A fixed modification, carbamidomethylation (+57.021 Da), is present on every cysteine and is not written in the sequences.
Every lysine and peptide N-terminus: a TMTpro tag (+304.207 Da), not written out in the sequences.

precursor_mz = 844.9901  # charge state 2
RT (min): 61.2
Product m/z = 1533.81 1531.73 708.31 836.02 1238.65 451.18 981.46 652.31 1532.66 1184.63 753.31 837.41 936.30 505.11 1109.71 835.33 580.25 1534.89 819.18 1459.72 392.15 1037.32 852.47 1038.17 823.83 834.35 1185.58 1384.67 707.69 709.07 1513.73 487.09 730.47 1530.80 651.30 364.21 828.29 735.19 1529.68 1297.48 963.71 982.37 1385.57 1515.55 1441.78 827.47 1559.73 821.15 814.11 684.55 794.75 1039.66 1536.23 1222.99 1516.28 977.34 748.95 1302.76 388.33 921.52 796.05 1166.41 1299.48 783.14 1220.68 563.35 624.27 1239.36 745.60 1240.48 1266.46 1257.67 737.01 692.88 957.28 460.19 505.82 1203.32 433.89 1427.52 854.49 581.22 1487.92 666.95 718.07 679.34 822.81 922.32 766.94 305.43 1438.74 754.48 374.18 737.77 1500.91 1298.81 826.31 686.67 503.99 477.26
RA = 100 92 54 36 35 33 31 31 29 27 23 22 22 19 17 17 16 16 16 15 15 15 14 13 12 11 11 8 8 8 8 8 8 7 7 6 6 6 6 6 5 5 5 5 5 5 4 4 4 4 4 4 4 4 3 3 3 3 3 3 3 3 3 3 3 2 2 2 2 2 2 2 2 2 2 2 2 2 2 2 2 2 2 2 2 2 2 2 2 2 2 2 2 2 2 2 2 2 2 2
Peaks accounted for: y4 = 708.31, prec-18^2 = 836.02, b9 = 1238.65, y1 = 451.18, b6 = 981.46, b3 = 652.31, y8 = 1184.63, b4 = 753.31, y5 = 837.41, y6 = 936.30, b2 = 505.11, b8 = 1109.71, y2 = 580.25, b1 = 392.15, y7 = 1037.32, b5 = 852.47, b5-18 = 834.35, y8+i = 1185.58, b2-18 = 487.09, y3 = 651.30, a1 = 364.21, b4-18 = 735.19, y9 = 1297.48, b6+i = 982.37, y8-18 = 1166.41, b9-18 = 1220.68, y2-17 = 563.35, a3 = 624.27, y2+i = 581.22, b4+i = 754.48, a2 = 477.26
Proposed peptide: SIFTVEGAEK
Match confidence: almost certain
Mods: only the fixed ones | Monoisotopic mass: 1687.9642 Da | Bond coverage: 9 of 9 | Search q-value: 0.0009 | Protein: Myosin-binding protein C, cardiac-type (MYBPC3, Q14896) | Location: 734-743 | Taxon: Homo sapiens | Residues whose order the peaks leave open: none

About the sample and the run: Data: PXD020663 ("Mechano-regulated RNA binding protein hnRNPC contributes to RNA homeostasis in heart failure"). The origin of the sample is Homo sapiens. The peptides result from digestion with trypsin. Instrument: Orbitrap Fusion Lumos; fragmentation: CID. Expect fragment mass errors of up to 0.5 m/z.